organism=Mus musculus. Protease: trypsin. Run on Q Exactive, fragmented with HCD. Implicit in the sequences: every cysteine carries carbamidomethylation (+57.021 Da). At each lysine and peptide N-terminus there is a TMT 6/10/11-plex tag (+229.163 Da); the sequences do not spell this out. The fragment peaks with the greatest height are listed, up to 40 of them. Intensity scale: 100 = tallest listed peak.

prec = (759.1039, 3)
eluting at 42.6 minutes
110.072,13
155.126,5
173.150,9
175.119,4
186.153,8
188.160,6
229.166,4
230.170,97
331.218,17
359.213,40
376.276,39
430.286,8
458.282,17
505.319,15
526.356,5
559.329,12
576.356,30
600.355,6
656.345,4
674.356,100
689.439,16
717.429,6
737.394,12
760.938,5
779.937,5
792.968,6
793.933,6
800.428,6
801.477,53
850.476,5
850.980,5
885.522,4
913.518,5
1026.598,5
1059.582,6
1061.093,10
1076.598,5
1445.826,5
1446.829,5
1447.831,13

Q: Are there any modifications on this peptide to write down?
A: No, none to report.

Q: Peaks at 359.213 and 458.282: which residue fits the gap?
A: The observed gap, 99.069, agrees with the residue mass of valine (V), 99.068.

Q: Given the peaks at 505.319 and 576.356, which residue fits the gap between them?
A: Taking the difference yields 71.037, in agreement with alanine (A), residue mass 71.037.

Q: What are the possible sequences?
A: EVTDPAKCNLLAEK (very high)

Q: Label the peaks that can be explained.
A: 376.276 is y1; 505.319 is y2; 576.356 is y3; 689.439 is y4; 1076.598 is y7; 717.429 is y8++; 801.477 is y10++; 359.213 is b1; 458.282 is b2; 559.329 is b3; 674.356 is b4; 600.355 is b7++; 737.394 is b9++; 793.933 is b10++; 850.476 is b11++; 1059.582 is y7-NH3; 792.968 is y10-NH3++; 656.345 is b4-H2O; 331.218 is a1; 430.286 is a2; 526.356 is internal PAK; 800.428 is internal PAKCN; 913.518 is internal PAKCNL; 230.170 is cleaved tag; 850.980 is b11++ isotope

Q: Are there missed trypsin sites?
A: Uncut after K7; total 1.